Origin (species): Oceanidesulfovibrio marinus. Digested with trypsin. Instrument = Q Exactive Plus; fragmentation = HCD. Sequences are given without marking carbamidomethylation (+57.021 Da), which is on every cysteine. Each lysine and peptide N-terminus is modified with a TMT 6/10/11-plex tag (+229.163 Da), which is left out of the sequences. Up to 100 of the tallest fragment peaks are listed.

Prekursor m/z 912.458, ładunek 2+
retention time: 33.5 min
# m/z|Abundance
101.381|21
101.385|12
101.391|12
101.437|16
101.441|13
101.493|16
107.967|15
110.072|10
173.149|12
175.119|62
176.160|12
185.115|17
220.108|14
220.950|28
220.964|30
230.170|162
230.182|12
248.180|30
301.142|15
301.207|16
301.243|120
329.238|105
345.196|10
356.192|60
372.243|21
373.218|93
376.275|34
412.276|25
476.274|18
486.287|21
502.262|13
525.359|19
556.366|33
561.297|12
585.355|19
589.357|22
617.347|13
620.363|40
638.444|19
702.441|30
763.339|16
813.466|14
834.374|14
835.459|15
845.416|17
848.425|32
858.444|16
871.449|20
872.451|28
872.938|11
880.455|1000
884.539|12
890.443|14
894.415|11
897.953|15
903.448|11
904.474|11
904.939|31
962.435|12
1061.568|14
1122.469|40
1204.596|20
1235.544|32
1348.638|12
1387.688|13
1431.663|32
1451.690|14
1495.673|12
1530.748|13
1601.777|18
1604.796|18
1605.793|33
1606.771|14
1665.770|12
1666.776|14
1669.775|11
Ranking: {"VM(ox)LLCQACTEPTR": "99%"}
Formula: C72[13C]4H131N20[15N]O24S3; Intensity explained: 69%; Backbone bonds with an ion: 10 of 12; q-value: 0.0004; Source protein: Large ribosomal subunit protein uL24 (rplX, A0A6P1ZGQ6); Taxon: Oceanidesulfovibrio marinus; Neutral mass: 1822.901 Da
Identified fragments: 175.12 [y1] | 373.22 [y3] | 502.26 [y4] | 763.34 [y6] | 834.37 [y7] | 962.44 [y8] | 1122.47 [y9] | 1235.54 [y10] | 1348.64 [y11] | 1495.67 [y12] | 329.24 [b1] | 476.27 [b2] | 589.36 [b3] | 702.44 [b4] | 1061.57 [b7] | 1451.69 [b10] | 356.19 [y3-NH3] | 1431.66 [y12-CH4SO] | 412.28 [b2-CH4SO] | 525.36 [b3-CH4SO] | 638.44 [b4-CH4SO] | 1387.69 [b10-CH4SO] | 301.24 [a1] | 880.46 [precursor-CH4SO 2+] | 903.45 [precursor-H2O 2+] | 230.17 [intact tag]